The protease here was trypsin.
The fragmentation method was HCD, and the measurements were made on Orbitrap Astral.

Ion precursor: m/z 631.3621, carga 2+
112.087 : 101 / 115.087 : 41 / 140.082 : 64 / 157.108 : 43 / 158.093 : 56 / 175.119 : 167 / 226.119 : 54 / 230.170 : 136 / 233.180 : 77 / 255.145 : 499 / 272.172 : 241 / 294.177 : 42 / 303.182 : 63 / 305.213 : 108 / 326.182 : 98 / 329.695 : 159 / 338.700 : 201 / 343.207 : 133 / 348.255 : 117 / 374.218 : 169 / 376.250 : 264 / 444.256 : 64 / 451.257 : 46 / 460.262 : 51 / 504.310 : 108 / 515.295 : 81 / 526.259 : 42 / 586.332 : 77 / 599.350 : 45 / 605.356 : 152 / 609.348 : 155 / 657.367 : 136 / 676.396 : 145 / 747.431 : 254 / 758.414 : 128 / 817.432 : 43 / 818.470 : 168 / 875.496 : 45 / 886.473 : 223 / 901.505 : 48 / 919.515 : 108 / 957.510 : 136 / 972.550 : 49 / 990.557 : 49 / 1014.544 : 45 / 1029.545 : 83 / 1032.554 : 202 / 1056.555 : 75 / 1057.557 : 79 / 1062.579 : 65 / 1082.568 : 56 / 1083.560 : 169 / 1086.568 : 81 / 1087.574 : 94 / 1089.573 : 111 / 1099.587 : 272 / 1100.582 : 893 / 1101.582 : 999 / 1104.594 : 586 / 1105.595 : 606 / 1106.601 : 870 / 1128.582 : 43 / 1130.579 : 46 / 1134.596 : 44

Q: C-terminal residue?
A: R, arginine.

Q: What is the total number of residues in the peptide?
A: 10 residues long.

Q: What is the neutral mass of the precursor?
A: A neutral mass of 1260.710 Da follows from (m/z − 1.00728) × 2.

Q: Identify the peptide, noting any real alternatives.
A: {"[TMTpro]-AQTAAATAPR": "high, 99%"}

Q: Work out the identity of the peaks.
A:
* 112.087 = immonium R-NH3
* 157.108 = y1-H2O
* 158.093 = y1-NH3
* 175.119 = y1
* 255.145 = y2-NH3
* 272.172 = y2
* 305.213 = intact tag
* 326.182 = y3-NH3
* 343.207 = y3
* 348.255 = a1
* 376.250 = b1
* 444.256 = y4
* 504.310 = b2
* 515.295 = y5
* 586.332 = y6
* 605.356 = b3
* 657.367 = y7
* 676.396 = b4
* 747.431 = b5
* 758.414 = y8
* 818.470 = b6
* 886.473 = y9
* 901.505 = b7-H2O
* 919.515 = b7
* 972.550 = b8-H2O
* 990.557 = b8